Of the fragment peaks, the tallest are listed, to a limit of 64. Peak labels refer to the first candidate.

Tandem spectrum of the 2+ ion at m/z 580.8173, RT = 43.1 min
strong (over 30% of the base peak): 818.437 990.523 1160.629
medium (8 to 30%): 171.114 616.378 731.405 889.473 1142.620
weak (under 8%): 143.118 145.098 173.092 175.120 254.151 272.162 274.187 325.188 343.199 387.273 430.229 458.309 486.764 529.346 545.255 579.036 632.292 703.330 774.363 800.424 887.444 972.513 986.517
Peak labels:
143.118,a2+
145.098,internal TA-CO
171.114,b2+
173.092,internal TA
175.120,y1+
254.151,b3-H2O+
272.162,b3+
274.187,y2+
325.188,b4-H2O+
343.199,b4+
387.273,y3+
430.229,b5+
458.309,y4+
486.764,y10-H2O++
529.346,y5+
545.255,b6+
616.378,y6+
632.292,b7+
703.330,b8+
731.405,y7+
774.363,b9+
800.424,y8-H2O+
818.437,y8+
887.444,b10+
889.473,y9+
972.513,y10-H2O+
986.517,b11+
990.523,y10+
1160.629,prec+
Leading candidate: AVTASDSAAIVR (very strong, 99%)
PTMs: none; Chemical formula: C48H85N15O18; Calculated monoisotopic mass: 1159.6197 Da; Matched intensity: 95%; Backbone bonds with an ion: 10 of 11; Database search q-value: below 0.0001

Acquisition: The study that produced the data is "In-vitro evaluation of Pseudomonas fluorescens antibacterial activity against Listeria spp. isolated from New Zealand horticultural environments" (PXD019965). Source organism: Pseudomonas fluorescens. Cultures grown 24 h in BHI broth, pelleted; whole-cell lysates urea-denatured, cysteines alkylated with iodoacetamide, trypsin digested; nanoLC-MS/MS on TripleTOF 6600 with information-dependent acquisition, ProteinPilot search against UniProt P. fluorescens. Enzyme used for proteolysis: trypsin. Which instrument? TripleTOF 6600.